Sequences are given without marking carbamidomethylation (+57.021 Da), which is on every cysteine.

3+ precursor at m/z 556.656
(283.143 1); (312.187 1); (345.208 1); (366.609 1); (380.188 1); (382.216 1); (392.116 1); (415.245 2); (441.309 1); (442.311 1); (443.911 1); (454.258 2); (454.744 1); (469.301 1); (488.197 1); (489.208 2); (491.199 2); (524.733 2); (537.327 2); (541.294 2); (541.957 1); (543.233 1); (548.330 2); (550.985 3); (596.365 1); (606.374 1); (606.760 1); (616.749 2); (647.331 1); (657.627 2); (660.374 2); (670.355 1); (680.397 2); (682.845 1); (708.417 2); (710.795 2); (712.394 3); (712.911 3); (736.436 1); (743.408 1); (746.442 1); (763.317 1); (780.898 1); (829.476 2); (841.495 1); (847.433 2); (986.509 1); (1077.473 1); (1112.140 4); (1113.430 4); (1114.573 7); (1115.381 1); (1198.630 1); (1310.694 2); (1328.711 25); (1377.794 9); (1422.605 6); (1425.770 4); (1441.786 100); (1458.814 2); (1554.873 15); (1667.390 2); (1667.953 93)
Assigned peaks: y3 at 345.208, b6²⁺ at 415.245, internal-IIK(+86.04) at 441.309, prec-NH3³⁺ at 550.985, y11-H2O²⁺ at 712.394, b11²⁺ at 712.911, b6 at 829.476, y8 at 986.509, y9 at 1114.573, y10-H2O at 1310.694, y10 at 1328.711, y11-CH4SO at 1377.794, y11 at 1441.786, y12 at 1554.873, prec at 1667.953
Candidate sequences:
1) LIIK(+86.04)QM(+15.99)MLIHTPK - 75%
2) LIIK(+86.04)QMM(+15.99)LIHTPK - 10%
The peaks do not settle the modification site.
Precursor neutral mass: 1666.946 Da

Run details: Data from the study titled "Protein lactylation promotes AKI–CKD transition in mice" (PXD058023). The biological source of the sample is Mus musculus. The study asks whether protein lactylation drives the transition from acute kidney injury to chronic kidney disease in mice. Severe and moderate ischemic AKI models (35 or 25 min bilateral renal ischemia) were compared, and the lactylome of kidney tissue was profiled over time after injury. The sample: material: kidney. The protease used was trypsin. Analysis was carried out on timsTOF Pro. Where isotope peaks gave a fragment's charge, it was converted to its singly charged m/z.